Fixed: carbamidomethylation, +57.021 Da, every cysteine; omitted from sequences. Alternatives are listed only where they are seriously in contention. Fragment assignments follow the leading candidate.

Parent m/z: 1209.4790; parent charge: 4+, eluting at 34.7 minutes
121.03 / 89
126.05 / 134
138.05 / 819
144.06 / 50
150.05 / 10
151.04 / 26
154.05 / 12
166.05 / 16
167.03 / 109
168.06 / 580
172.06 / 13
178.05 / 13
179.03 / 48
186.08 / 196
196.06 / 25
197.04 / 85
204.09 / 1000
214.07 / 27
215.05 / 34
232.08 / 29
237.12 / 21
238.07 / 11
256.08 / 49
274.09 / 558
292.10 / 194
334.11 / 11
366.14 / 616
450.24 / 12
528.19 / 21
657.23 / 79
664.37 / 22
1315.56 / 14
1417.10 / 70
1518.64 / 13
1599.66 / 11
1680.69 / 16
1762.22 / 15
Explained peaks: -
Candidate: no confident match

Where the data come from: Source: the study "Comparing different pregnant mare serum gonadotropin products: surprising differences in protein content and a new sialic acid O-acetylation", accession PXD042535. The sample was obtained from Equus caballus. Recorded for this sample: material: pregnant mare serum gonadotropin product; product: company A. The protease here was trypsin. Acquired on Q Exactive.